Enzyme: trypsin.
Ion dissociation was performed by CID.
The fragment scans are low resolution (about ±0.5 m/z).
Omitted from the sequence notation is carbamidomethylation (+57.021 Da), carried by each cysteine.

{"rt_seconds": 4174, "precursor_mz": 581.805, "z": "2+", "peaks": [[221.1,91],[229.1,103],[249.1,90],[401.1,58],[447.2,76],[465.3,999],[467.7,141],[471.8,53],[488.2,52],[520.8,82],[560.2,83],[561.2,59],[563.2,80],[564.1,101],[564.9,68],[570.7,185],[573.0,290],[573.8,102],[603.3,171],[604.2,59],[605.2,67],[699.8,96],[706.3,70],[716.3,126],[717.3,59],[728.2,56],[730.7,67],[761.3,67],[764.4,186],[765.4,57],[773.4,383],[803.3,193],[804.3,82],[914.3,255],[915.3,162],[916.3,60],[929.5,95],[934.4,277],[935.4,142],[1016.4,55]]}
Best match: LDMSLDDLIK
Chance of being right: 50%
Close rivals: LDMSLDDIIK (50%)
The I/L forms fit the peaks equally well.
Marked peaks (first sequence): y4 = 488.2 | y5 = 603.3 | y6 = 716.3 | y7 = 803.3 | y8 = 934.4 | y8^2+ = 467.7 | b2 = 229.1 | b4 = 447.2 | b5 = 560.2 | b9 = 1016.4 | parent-H2O^2+ = 573.0 | y5 isotope = 604.2 | y6 isotope = 717.3 | y7 isotope = 804.3 | y8 isotope = 935.4